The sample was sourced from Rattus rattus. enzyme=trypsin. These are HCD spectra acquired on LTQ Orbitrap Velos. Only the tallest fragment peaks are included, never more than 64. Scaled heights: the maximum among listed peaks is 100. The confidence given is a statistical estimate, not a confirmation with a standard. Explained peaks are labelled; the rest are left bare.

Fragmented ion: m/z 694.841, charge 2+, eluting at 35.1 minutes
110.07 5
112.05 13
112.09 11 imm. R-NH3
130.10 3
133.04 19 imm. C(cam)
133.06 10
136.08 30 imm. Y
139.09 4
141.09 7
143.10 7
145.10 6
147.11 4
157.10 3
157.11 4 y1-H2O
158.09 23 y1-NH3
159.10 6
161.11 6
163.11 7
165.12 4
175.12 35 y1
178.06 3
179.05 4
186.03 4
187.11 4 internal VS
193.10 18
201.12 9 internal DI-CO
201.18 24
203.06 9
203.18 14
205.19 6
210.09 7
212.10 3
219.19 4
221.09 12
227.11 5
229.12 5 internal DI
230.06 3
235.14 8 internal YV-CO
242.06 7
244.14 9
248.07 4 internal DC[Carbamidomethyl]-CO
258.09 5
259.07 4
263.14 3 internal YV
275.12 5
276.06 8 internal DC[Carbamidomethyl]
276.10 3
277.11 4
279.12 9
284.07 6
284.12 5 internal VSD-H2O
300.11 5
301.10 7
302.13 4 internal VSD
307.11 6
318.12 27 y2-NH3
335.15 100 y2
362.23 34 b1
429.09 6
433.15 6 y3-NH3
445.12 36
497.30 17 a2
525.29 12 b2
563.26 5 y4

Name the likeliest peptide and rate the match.
[iTRAQ8plex]-GYVSDIDC[Carbamidomethyl]R
Posterior probability: 99%

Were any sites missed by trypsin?
No missed sites.

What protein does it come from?
Glutamate--cysteine ligase catalytic subunit (Gclc, P19468, Rattus norvegicus), residues 288 to 296.

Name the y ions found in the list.
y1, y2 and y4.

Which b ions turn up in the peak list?
b1 and b2.